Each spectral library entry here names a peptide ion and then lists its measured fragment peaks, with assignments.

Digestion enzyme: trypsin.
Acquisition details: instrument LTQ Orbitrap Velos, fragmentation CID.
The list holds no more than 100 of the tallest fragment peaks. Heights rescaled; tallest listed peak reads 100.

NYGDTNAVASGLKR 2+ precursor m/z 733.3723
[
250.118 ; intensité 16 a2
278.113 ; intensité 8 b2
303.214 ; intensité 4 y2
306.159 ; intensité 10
335.135 ; intensité 4 b3
401.222 ; intensité 5
433.134 ; intensité 6 b4-NH3
450.161 ; intensité 13 b4
473.320 ; intensité 15 y4
488.253 ; intensité 16
508.796 ; intensité 34 y10^2
520.751 ; intensité 3
551.207 ; intensité 6 b5
560.351 ; intensité 35 y5
566.309 ; intensité 7 y11^2
574.297 ; intensité 3
577.798 ; intensité 13
585.813 ; intensité 6 y12-H2O^2
594.820 ; intensité 68 y12^2
597.782 ; intensité 3
606.792 ; intensité 7
609.312 ; intensité 7
609.812 ; intensité 32
616.347 ; intensité 18
631.187 ; intensité 3
631.387 ; intensité 79 y6
635.297 ; intensité 3
663.313 ; intensité 7
666.650 ; intensité 5
666.995 ; intensité 4
667.333 ; intensité 5
667.844 ; intensité 5 y13-NH3^2
668.445 ; intensité 100
672.366 ; intensité 18
676.351 ; intensité 32 y13^2
681.344 ; intensité 13
698.367 ; intensité 4
698.895 ; intensité 20
699.817 ; intensité 5
700.391 ; intensité 7
700.883 ; intensité 4
702.226 ; intensité 5
702.363 ; intensité 4
702.853 ; intensité 4
703.350 ; intensité 4
706.851 ; intensité 3
707.341 ; intensité 9
710.653 ; intensité 4
710.990 ; intensité 6
711.336 ; intensité 3
712.443 ; intensité 4 y7-H2O
712.871 ; intensité 4
713.442 ; intensité 11
714.317 ; intensité 4
714.431 ; intensité 9
714.969 ; intensité 4
715.341 ; intensité 7
715.449 ; intensité 4
715.855 ; intensité 54
718.394 ; intensité 10
719.261 ; intensité 14 b7-NH3
720.247 ; intensité 4
720.645 ; intensité 22
720.978 ; intensité 24
721.316 ; intensité 16
721.872 ; intensité 14
741.395 ; intensité 4
758.819 ; intensité 3
767.321 ; intensité 13
798.352 ; intensité 18
800.315 ; intensité 4
801.303 ; intensité 7
801.493 ; intensité 25 y8
817.347 ; intensité 4 b8-H2O
818.329 ; intensité 13 b8-NH3
835.355 ; intensité 8 b8
840.471 ; intensité 3
872.347 ; intensité 5
878.404 ; intensité 4
884.446 ; intensité 4
889.366 ; intensité 5 b9-NH3
906.383 ; intensité 4
915.537 ; intensité 20 y9
936.894 ; intensité 15
942.936 ; intensité 4
943.434 ; intensité 6
945.894 ; intensité 4
999.443 ; intensité 4
999.979 ; intensité 6
1003.543 ; intensité 4
1016.586 ; intensité 39 y10
1111.472 ; intensité 4
1131.608 ; intensité 8 y11
1146.509 ; intensité 3 b12-NH3
1163.534 ; intensité 3 b12
1171.610 ; intensité 5 y12-NH3
1188.633 ; intensité 33 y12
1218.612 ; intensité 5
1291.629 ; intensité 3 b13
1292.642 ; intensité 3 b13 isotope
]
Match confidence: high, 99%

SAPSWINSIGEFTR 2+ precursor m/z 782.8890
[
340.258 ; intensité 2
356.217 ; intensité 2
423.235 ; intensité 4 y3
469.301 ; intensité 12
485.252 ; intensité 6
493.217 ; intensité 2
499.303 ; intensité 2
505.314 ; intensité 1
511.227 ; intensité 5 b5-H2O
529.239 ; intensité 3 b5
540.336 ; intensité 5
552.277 ; intensité 6 y4
554.388 ; intensité 2
582.386 ; intensité 19
599.318 ; intensité 2
609.295 ; intensité 17 y5
609.828 ; intensité 2
624.314 ; intensité 5 b6-H2O
626.388 ; intensité 2
632.804 ; intensité 3
642.321 ; intensité 5 b6
648.314 ; intensité 6
653.422 ; intensité 25
655.421 ; intensité 2
663.864 ; intensité 2
694.849 ; intensité 9 y12-H2O^2
698.390 ; intensité 4
699.698 ; intensité 4
700.037 ; intensité 4
700.360 ; intensité 3
703.855 ; intensité 100 y12^2
705.704 ; intensité 19
706.038 ; intensité 19
706.370 ; intensité 11
716.399 ; intensité 5
722.385 ; intensité 4 y6
723.373 ; intensité 2
731.344 ; intensité 2
737.861 ; intensité 2
738.115 ; intensité 3
738.360 ; intensité 3 b7-H2O
750.443 ; intensité 2
756.372 ; intensité 5 b7
758.902 ; intensité 15
761.395 ; intensité 2
763.429 ; intensité 1
763.892 ; intensité 4
764.386 ; intensité 5
765.376 ; intensité 4
768.452 ; intensité 3
769.395 ; intensité 2
771.405 ; intensité 2
771.920 ; intensité 2
809.412 ; intensité 5 y7
825.481 ; intensité 4
832.438 ; intensité 5
835.404 ; intensité 2
835.919 ; intensité 5
838.409 ; intensité 2
838.743 ; intensité 2
841.468 ; intensité 2
841.958 ; intensité 2
844.430 ; intensité 5
844.927 ; intensité 52
858.746 ; intensité 2
871.439 ; intensité 5
871.944 ; intensité 6
876.971 ; intensité 2
879.949 ; intensité 4
880.447 ; intensité 42
897.464 ; intensité 2
915.474 ; intensité 2
920.459 ; intensité 2
922.456 ; intensité 1
923.456 ; intensité 13 y8
927.978 ; intensité 2
928.469 ; intensité 3
929.420 ; intensité 2
929.936 ; intensité 2
934.434 ; intensité 2
936.988 ; intensité 15
939.464 ; intensité 2 b9-NH3
945.521 ; intensité 3
956.485 ; intensité 5 b9
992.508 ; intensité 4
1001.514 ; intensité 9
1013.523 ; intensité 2 b10
1036.542 ; intensité 11 y9
1038.535 ; intensité 2
1049.040 ; intensité 5
1057.548 ; intensité 3
1058.055 ; intensité 15
1061.549 ; intensité 2
1078.557 ; intensité 2
1079.542 ; intensité 1
1149.591 ; intensité 2
1222.614 ; intensité 3 y10
1223.636 ; intensité 2
1391.678 ; intensité 2
1406.714 ; intensité 1 y12
]
Match confidence: high, 99%

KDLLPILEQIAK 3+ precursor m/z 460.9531
[
130.086 ; intensité 1 y1-NH3
147.113 ; intensité 10 y1
161.091 ; intensité 2
171.058 ; intensité 1
175.118 ; intensité 2
183.148 ; intensité 5 int LP-CO
197.851 ; intensité 1
200.139 ; intensité 1 y2-H2O
201.123 ; intensité 2 y2-NH3
211.143 ; intensité 3 int LP
218.149 ; intensité 21 y2
219.064 ; intensité 1
243.134 ; intensité 3 int LE
244.129 ; intensité 1 b2
249.675 ; intensité 1
284.178 ; intensité 18 b5^2
285.664 ; intensité 1 y5-H2O^2
288.202 ; intensité 1
294.670 ; intensité 6 y5^2
324.227 ; intensité 3 int LLP
326.722 ; intensité 35
331.232 ; intensité 7 y3
340.720 ; intensité 36 b6^2
342.203 ; intensité 4 y6-H2O^2
351.212 ; intensité 93 y6^2
357.213 ; intensité 2 b3
383.264 ; intensité 6
388.260 ; intensité 1 b7-H2O^2
397.262 ; intensité 99 b7^2
401.287 ; intensité 1
405.242 ; intensité 1
429.090 ; intensité 2
430.243 ; intensité 6
431.268 ; intensité 1
432.189 ; intensité 2
441.281 ; intensité 10 y4-H2O
442.265 ; intensité 8 y4-NH3
442.314 ; intensité 3
442.715 ; intensité 2
443.137 ; intensité 4
445.119 ; intensité 79
447.785 ; intensité 5
448.293 ; intensité 1
449.272 ; intensité 2
452.053 ; intensité 1
452.288 ; intensité 1 b4-H2O
470.296 ; intensité 39 b4
498.337 ; intensité 2
514.380 ; intensité 1
525.811 ; intensité 10 b9^2
541.341 ; intensité 1
549.349 ; intensité 2
559.828 ; intensité 1
561.331 ; intensité 11
567.348 ; intensité 63 b5
567.784 ; intensité 6
568.863 ; intensité 2
570.317 ; intensité 2
582.354 ; intensité 33 b10^2
583.868 ; intensité 2
588.334 ; intensité 85 y5
603.880 ; intensité 3
604.373 ; intensité 3
608.866 ; intensité 1 b11-H2O^2
609.340 ; intensité 18
617.873 ; intensité 62 b11^2
644.859 ; intensité 62
680.432 ; intensité 67 b6
683.400 ; intensité 3
684.394 ; intensité 2 y6-NH3
694.408 ; intensité 5 int PILEQI
700.432 ; intensité 2
701.417 ; intensité 100 y6
709.362 ; intensité 2
765.455 ; intensité 3
793.516 ; intensité 6 b7
794.530 ; intensité 2
814.505 ; intensité 5 y7
991.512 ; intensité 1
1046.462 ; intensité 1
1062.083 ; intensité 1
1279.041 ; intensité 1
]
Match confidence: high, 99%